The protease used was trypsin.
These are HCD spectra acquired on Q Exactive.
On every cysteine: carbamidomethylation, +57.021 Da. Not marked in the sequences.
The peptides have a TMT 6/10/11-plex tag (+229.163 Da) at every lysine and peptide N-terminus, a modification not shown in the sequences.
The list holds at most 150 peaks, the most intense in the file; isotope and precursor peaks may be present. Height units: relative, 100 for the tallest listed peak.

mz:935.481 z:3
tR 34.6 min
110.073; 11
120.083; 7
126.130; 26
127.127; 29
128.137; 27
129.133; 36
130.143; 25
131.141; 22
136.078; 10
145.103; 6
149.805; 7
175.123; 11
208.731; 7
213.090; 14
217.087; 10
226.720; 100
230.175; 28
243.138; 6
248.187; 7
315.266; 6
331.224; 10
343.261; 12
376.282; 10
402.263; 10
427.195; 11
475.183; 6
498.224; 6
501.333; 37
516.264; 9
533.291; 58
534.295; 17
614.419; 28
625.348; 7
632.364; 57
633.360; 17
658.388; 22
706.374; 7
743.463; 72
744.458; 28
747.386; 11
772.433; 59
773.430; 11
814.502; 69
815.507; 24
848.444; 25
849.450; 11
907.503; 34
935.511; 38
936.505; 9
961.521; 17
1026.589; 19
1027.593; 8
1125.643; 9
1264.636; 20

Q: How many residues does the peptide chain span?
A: 24 residues long.

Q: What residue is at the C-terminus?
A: R, that is, arginine.

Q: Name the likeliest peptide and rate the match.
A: TAVLEAPDVDNGESSEITDVPNFR
Confidence: confident, 99%

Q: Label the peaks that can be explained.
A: b5 (743.463); b6 (814.502); y4 (533.291); y5 (632.364); b3 (501.333); reporter (129.133); reporter (127.127); cleaved tag (230.175); b4 (614.419); b5+i (744.458); reporter (128.137); reporter (126.130); y7 (848.444); reporter (130.143); b6+i (815.507); reporter (131.141); y11 (1264.636); b8 (1026.589); y5+i (633.360); y8 (961.521); y4+i (534.295); PD internal (213.090); y1 (175.123); y7+i (849.450); y6 (747.386); PDVD internal (427.195); ES internal (217.087); b2 (402.263); b1 (331.224); y4-NH3 (516.264); b9 (1125.643); b8+i (1027.593); Imm-F (120.083); LE internal (243.138)

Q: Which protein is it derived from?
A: Serine/threonine-protein kinase BSK3 (BSK3, Q8W4L3), residues 18 to 41 (other genes whose proteins hold it: 2).